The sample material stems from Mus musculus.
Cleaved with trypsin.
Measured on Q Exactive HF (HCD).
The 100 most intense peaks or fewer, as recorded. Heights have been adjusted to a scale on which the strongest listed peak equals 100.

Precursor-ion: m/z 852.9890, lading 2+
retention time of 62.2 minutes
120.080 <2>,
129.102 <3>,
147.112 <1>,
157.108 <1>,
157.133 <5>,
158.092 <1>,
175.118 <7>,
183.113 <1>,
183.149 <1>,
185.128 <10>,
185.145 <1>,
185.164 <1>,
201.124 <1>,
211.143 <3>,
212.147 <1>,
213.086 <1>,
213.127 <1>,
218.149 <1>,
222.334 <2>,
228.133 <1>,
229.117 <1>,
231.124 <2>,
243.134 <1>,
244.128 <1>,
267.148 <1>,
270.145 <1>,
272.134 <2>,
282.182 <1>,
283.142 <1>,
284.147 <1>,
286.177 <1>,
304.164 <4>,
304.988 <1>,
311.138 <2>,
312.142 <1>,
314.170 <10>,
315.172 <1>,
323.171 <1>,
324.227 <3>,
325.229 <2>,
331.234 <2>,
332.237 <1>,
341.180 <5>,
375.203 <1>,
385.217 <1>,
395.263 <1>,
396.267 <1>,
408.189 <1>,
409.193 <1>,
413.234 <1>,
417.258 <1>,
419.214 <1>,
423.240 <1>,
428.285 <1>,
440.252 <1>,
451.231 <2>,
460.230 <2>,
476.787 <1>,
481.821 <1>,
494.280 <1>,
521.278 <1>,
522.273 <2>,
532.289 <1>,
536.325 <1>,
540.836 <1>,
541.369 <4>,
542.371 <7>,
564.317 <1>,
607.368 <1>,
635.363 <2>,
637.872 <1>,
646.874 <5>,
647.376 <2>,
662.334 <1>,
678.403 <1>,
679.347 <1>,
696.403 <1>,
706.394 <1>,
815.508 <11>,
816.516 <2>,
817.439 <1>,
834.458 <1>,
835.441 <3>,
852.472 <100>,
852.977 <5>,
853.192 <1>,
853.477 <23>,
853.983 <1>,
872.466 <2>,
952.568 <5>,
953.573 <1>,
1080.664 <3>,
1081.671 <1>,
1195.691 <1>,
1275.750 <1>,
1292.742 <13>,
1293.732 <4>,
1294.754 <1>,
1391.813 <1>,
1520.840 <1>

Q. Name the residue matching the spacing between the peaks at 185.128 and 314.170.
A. The residue mass of glutamate (E) is 129.043, which matches the gap of 129.042.

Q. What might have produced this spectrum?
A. ALEVPDKHPLAFVIR (confident)

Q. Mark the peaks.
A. 175.118: y(1) +R | 815.508: y(7) | 952.568: y(8) +H | 476.787: y(8)++ | 1080.664: y(9) +K | 540.836: y(9)++ | 1195.691: y(10) +D | 1292.742: y(11) +P | 646.874: y(11)++ | 1391.813: y(12) +V | 696.403: y(12)++ | 1520.840: y(13) +E | 185.128: b(2) +AL | 314.170: b(3) +E | 413.234: b(4) +V | 157.108: y(1)-H2O | 158.092: y(1)-NH3 | 637.872: y(11)-H2O++ | 872.466: b(8)-H2O | 157.133: a(2) | 286.177: a(3) | 183.149: internal PL-CO | 201.124: internal EV-CO | 211.143: internal PL | 213.086: internal PD | 229.117: internal EV | 243.134: internal LE | 244.128: internal DK | 282.182: internal PLA | 341.180: internal PDK | 440.252: internal VPDK | 120.080: imm F | 212.147: internal PL M+1 | 315.172: b(3) M+1 | 647.376: y(11)++ M+1 | 816.516: y(7) M+1 | 953.573: y(8) M+1 | 1081.671: y(9) M+1

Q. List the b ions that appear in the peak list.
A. b2, b3 and b4.

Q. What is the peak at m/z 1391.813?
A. The peak at m/z 1391.813 belongs to y(12), i.e. the last 12 residues (VPDKHPLAFVIR), charge 1+.

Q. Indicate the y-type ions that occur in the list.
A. y1, y7, y8, y9, y10, y11, y12 and y13.